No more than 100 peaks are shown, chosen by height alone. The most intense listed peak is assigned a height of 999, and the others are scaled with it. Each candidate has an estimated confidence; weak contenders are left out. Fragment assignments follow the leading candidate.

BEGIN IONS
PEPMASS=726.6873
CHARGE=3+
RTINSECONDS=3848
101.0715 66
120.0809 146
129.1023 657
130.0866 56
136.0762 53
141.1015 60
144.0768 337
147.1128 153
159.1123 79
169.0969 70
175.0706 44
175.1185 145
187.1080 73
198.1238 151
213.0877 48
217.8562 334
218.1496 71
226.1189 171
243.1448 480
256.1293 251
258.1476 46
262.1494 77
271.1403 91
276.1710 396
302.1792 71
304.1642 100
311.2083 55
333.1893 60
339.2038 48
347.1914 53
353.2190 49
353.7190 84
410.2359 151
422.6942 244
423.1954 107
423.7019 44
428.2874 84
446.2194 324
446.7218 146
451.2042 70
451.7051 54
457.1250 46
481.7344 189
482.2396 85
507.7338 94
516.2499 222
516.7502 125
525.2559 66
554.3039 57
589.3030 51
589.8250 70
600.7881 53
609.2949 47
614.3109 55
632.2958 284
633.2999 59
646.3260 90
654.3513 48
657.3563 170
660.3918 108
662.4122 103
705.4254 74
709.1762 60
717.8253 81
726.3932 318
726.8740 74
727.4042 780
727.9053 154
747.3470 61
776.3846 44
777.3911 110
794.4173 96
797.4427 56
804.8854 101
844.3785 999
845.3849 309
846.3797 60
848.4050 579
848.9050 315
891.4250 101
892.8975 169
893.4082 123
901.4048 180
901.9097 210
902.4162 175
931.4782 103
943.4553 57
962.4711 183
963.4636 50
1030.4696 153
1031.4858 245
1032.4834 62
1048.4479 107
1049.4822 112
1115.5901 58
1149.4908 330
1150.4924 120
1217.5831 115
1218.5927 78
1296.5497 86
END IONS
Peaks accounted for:
y1 +R 175.12
y2 +E 304.16
y6 632.30
y8 +PD 844.38
y8++ 422.69
y9 +V 943.46
y10 +S 1030.47
b6 777.39
b7 +N 891.43
b7++ 446.22
b8 +A 962.47
b8++ 481.73
b9 +S 1049.48
b9++ 525.26
b9-H2O 1031.49
b9-H2O++ 516.25
b11-H2O 1217.58
b11-H2O++ 609.29
a1 101.07
immonium Y 136.08
y8++ 13C 423.20
b7++ 13C 446.72
b8++ 13C 482.24
b9-H2O++ 13C 516.75
y6 13C 633.30
y8 13C 845.38
b9-H2O 13C 1032.48
b11-H2O 13C 1218.59
Best candidate: (+57.02)-ALRTDYNASVSVPDSSGPER - 0.25; alternatively ALRTD(+57.02)YNASVSVPDSSGPER - 0.25; alternatively something unlisted - 0.50

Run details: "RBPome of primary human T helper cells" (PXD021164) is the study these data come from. The sample originates from Homo sapiens. The sample: material: induced regulatory CD4+ T cells; treatment: UV crosslinking; extract: oligo-dT RNA interactome capture eluate, RNase treated. Enzyme used for proteolysis: trypsin. Fragmentation: HCD; instrument: Q Exactive HF.